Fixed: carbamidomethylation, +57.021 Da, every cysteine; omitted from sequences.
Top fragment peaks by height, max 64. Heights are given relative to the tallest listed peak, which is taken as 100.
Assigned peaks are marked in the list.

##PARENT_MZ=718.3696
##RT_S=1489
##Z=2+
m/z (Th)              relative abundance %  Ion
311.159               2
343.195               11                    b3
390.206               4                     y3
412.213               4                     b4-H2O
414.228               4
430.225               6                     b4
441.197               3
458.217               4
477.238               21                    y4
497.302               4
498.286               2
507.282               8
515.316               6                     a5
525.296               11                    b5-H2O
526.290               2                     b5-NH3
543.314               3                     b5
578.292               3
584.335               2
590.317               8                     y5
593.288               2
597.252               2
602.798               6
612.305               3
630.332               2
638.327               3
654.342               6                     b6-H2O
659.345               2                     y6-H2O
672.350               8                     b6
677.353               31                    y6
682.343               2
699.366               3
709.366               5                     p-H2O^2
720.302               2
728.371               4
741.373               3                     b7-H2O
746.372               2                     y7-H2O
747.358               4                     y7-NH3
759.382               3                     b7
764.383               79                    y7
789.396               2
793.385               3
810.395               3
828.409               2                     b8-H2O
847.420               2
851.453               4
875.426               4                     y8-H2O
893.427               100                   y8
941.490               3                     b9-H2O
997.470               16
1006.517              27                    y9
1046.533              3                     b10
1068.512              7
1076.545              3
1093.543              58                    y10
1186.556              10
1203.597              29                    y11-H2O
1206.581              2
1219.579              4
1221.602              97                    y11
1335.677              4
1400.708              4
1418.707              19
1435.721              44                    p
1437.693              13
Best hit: TIQSLESSLSNTR
Probability correct: 99%
Modifications: none
Mass error: -4.7 ppm
Matched intensity: 79%
Cleavages seen: 9 of 12
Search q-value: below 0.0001
From protein: Kinesin motor domain-containing protein (PDIGIT_LOCUS701, A0A9W4XDF8)
Protein positions: 572-584
Taxon: Periconia digitata
Observed mass: 1434.725 Da
Order not shown by the fragments: T1-I2, N11-R13

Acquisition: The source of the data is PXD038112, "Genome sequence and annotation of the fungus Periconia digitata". The specimen is from Periconia digitata. The sample: strain: Y3 (CNCM I-4278); material: mycelium. Proteins were subjected to digestion with trypsin. The peptides were measured on timsTOF Pro.